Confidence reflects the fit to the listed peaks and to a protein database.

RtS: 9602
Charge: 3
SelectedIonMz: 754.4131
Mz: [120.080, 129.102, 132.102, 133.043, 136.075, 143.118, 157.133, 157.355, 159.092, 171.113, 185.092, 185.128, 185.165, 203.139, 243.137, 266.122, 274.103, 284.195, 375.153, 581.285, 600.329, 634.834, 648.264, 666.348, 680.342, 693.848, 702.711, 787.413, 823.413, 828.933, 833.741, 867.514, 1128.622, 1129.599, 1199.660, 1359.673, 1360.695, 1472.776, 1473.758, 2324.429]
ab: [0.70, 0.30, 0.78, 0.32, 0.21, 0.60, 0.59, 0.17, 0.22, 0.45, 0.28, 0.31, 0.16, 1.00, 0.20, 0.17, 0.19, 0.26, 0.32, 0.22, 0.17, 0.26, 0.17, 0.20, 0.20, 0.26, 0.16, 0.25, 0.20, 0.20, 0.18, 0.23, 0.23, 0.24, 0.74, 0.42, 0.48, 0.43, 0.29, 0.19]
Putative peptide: AVLENALRNFAC(+57.02)LTTGDVIAI
ID confidence: strong
Calculated monoisotopic mass: 2260.1886 Da | Share of listed intensity explained: 62% | Bond coverage: 10 of 20 | From protein: Ubiquitin recognition factor in ER-associated degradation protein 1 (UFD1, Q92890) | Location: 140-160 | Precursor neutral mass: 2260.217 Da
Assigned peaks:
132.10 → y1
203.14 → y2
171.11 → b2
284.20 → b3
867.51 → b8
1128.62 → b10
1199.66 → b11
600.33 → b11²⁺
1359.67 → b12
680.34 → b12²⁺
1472.78 → b13
787.41 → b14²⁺
185.13 → y2-H2O
581.29 → b6-NH3
828.93 → b15-H2O²⁺
143.12 → a2
274.10 → internal TGD
375.15 → internal TTGD
120.08 → imm. F
133.04 → imm. C(cam)

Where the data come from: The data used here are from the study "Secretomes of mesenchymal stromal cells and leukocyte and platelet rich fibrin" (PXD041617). The specimen is from Homo sapiens. Conditions of this sample: material: L-PRF conditioned medium; extract: conditioned medium, 3 kDa ultrafiltration. The digest was prepared with trypsin. Mass spectrometer: LTQ Orbitrap Elite. Fragmentation method: HCD.